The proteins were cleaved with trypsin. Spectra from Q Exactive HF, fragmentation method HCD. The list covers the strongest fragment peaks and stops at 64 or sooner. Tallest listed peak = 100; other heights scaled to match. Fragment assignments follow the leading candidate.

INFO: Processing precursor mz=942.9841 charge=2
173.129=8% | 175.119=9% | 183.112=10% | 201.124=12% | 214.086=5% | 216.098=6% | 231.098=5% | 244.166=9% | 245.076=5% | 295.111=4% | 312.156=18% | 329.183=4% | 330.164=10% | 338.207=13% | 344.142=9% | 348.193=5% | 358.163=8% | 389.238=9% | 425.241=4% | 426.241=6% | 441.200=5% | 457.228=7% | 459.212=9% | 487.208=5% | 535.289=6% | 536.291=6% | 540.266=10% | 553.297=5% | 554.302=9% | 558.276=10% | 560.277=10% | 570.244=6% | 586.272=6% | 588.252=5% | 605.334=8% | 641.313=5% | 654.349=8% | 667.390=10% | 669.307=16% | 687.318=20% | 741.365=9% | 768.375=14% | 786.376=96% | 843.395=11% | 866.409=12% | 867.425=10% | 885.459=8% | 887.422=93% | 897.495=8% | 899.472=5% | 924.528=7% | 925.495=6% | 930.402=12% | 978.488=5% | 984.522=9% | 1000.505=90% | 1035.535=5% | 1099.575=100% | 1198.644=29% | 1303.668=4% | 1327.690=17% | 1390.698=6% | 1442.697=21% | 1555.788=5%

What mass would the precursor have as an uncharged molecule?
Computed: 1883.954 Da. Method: (m/z − 1.00728) × 2.

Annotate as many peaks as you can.
a(2) 173.129
y(1) 175.119
b(2)-18 183.112
b(2) 201.124
int. TE 231.098
int. DE 245.076
b(3)-18 312.156
b(3) 330.164
int. DEV 344.142
int. ELD 358.163
b(4)-18 425.241
int. LDEV 457.228
b(5)-18 540.266
b(5) 558.276
y(4) 560.277
b(6)-18 669.307
b(6) 687.318
b(7)-18 768.375
b(7) 786.376
b(8) 885.459
y(7) 887.422
y(8) 1000.505
b(10) 1099.575
y(10) 1198.644
y(11) 1327.690
y(12) 1442.697
y(13) 1555.788

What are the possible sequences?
{"VTELDEVVITPEQQER": "99%"}

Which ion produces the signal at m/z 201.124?
Ion b(2) is the peak at m/z 201.124: the first 2 residues (VT), charge 1+.

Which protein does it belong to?
CarboxypepD_reg-like domain-containing protein (SAMN05192545_0415, A0ABY0U1S0, Maribacter dokdonensis), residues 102 to 117; it is shared, with other genes numbering 1.